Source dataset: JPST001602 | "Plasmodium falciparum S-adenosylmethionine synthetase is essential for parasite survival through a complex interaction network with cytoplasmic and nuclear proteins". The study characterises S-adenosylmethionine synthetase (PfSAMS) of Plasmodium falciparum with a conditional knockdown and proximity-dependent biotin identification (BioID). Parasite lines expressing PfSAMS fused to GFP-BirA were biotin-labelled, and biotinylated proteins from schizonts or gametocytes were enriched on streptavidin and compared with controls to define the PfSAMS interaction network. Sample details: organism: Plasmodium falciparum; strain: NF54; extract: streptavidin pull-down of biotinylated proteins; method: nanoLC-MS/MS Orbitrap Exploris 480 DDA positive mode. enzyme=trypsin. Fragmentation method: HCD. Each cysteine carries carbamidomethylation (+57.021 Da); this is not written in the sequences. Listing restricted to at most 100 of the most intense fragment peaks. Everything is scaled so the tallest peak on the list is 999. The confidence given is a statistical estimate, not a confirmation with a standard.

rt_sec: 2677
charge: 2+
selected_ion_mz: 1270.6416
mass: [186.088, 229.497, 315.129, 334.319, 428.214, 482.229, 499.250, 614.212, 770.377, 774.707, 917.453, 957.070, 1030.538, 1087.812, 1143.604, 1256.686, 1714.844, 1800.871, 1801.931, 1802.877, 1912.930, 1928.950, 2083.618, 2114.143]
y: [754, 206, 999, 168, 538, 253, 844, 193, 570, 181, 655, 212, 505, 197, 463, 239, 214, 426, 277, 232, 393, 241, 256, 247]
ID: NAEIAIQSNNDNIILFTYMLDK (prob. 0.99)
Calculated mass: 2539.2628 Da | Mass error: +2.3 ppm | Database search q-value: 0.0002 | Measured neutral mass: 2539.269 Da
Interpreted peaks:
186.088 → b2
315.129 → b3
428.214 → b4
482.229 → b5-NH3
499.250 → b5
770.377 → y6
917.453 → y7
1030.538 → y8
1143.604 → y9
1256.686 → y10
1800.871 → y15
1928.950 → y16